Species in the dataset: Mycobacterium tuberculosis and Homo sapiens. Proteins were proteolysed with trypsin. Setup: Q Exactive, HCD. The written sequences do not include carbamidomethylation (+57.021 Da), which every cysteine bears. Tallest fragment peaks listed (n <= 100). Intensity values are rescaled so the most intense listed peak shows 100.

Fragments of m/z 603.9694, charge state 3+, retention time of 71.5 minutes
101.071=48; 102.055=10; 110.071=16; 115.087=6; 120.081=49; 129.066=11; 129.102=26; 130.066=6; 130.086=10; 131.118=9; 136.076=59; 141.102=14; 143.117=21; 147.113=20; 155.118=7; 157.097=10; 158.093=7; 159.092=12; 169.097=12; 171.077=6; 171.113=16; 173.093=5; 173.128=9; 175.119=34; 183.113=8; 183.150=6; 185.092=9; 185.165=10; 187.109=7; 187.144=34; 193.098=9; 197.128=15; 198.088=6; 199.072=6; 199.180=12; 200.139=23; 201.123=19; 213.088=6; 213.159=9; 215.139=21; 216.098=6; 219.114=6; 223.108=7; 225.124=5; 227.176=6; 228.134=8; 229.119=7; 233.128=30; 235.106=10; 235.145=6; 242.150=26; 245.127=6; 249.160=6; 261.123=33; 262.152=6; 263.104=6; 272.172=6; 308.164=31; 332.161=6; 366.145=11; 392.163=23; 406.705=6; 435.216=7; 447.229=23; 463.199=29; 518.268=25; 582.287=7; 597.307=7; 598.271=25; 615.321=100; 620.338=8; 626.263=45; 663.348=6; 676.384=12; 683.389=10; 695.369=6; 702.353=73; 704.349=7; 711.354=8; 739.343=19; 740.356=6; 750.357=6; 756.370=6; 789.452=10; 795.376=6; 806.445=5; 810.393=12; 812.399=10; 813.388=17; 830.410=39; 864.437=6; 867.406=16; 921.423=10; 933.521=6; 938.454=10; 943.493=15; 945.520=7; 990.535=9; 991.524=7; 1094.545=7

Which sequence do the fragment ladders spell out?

The precursor, m/z 603.9694 with charge state 3+, has neutral mass 1808.886 Da.

y-ion ladder, read starting at the C-terminus, from H2O plus a proton (19.018):
y1 175.119: +156.101 = R
y2 262.152: +87.033 = S
y4 447.229: +185.077 = a gap (could be A + N, or G + Q, in either order)
y5 518.268: +71.039 = A
y6 615.321: +97.053 = P
y7 702.353: +87.032 = S
y8 830.410: +128.057 = Q
y9 943.493: +113.083 = L/I
The gap from the last y ion to the whole peptide (MH+) is 866.40, which corresponds to residues not identified by this step

b series | from N-terminus | start H+ (1.007):
b2 261.123: +260.116 = a gap (could be L/I + M(+15.99), or P + Y, in either order)
b3 392.163: +131.040 = M
b4 463.199: +71.036 = A
b5 626.263: +163.064 = Y
b6 739.343: +113.080 = L/I
b7 867.406: +128.063 = Q

So far the sequence reads {260.116}MAYLQLQSPA{185.077}SR, with masses in place of the unread parts. L stands for leucine or isoleucine, which have the same mass.

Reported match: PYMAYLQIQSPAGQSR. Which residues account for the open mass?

Gap 260.116 -> PY (260.116)
Gap 185.077 -> GQ (185.080)
Calculated mass 1808.888 Da; observed 1808.886 Da.

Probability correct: 0.99
Peak identities: 101.071 (imm. Q); 129.066 (AG internal); 136.076 (imm. Y); 141.102 (PA-CO internal); 157.097 (SP-CO internal); 158.093 (y1-NH3); 169.097 (PA internal); 175.119 (y1); 185.092 (SP internal); 198.088 (QS-H2O internal); 216.098 (QS internal); 233.128 (a2); 235.106 (AY internal); 242.150 (LQ internal); 245.127 (y2-NH3); 261.123 (b2); 262.152 (y2); 308.164 (y6^2+); 366.145 (YMA internal); 392.163 (b3); 406.705 (y8-H2O^2+); 447.229 (y4); 463.199 (b4); 518.268 (y5); 597.307 (y6-H2O); 598.271 (a5); 615.321 (y6); 626.263 (b5); 702.353 (y7); 711.354 (a6); 739.343 (b6); 812.399 (y8-H2O); 813.388 (y8-NH3); 830.410 (y8); 867.406 (b7); 943.493 (y9)